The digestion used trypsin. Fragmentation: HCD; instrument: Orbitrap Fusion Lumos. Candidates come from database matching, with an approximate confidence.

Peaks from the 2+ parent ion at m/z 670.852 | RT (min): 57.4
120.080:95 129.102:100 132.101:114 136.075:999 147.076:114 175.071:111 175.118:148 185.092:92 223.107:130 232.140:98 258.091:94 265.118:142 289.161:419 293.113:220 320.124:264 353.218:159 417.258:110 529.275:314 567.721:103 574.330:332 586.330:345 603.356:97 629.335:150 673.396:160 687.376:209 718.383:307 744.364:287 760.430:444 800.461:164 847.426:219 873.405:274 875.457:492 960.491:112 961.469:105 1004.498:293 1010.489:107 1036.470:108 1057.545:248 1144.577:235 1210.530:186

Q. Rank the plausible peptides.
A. VPSPC[+57.0215]LTPIGSGR - almost certain

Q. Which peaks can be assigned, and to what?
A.
y1	175.118
y2	232.140
y10++	529.275
y6	586.330
y7	687.376
y8	800.461
y9	960.491
y10	1057.545
y11	1144.577

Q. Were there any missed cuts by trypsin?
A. There are none.

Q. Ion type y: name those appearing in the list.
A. y1, y2, y6, y7, y8, y9, y10 and y11.

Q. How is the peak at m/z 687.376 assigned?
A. At m/z 687.376 the ion is y7, which denotes the last 7 residues (TPIGSGR), charge 1+.

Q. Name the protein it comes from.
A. Pumilio homolog 1 (APUM1, Q9ZW07), residues 270 to 282; it is shared, with other genes numbering 13.